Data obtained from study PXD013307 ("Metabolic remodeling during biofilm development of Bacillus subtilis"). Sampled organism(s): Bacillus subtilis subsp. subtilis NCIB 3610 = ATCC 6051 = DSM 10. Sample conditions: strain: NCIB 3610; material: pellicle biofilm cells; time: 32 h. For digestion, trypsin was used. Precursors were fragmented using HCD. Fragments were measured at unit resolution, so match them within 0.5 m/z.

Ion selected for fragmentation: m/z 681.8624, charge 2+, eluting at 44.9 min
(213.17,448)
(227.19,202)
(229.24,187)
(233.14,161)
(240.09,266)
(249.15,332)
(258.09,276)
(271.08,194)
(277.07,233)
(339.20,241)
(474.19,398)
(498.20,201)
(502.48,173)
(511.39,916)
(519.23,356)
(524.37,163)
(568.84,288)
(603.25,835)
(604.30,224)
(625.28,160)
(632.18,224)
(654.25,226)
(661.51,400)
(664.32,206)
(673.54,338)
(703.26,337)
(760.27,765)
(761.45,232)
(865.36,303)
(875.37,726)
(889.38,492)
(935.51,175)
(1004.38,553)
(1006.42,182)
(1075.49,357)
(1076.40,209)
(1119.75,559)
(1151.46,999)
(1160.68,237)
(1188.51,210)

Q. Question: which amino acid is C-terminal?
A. R, that is, arginine.

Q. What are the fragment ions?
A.
m/z 474.19: y3 +WIR
m/z 603.25: y4 +E
m/z 865.36: y6 +FD
m/z 511.39: y7^2 +R
m/z 568.84: y8^2 +D
m/z 625.28: y9^2 +L
m/z 227.19: b2 +IL
m/z 498.20: b4 +DR
m/z 760.27: b6 +FD
m/z 889.38: b7 +E
m/z 1075.49: b8 +W
m/z 1188.51: b9 +I
m/z 271.08: y2-17
m/z 604.30: y4 isotope
m/z 761.45: b6 isotope
m/z 1076.40: b8 isotope

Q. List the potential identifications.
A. ILDRFDEWIR
Confidence: high
Lower-ranked matches: none

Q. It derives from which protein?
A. Prephenate dehydrogenase (tyrA, P20692), residues 247 to 256.

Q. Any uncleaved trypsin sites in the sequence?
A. After R4; 1 in total.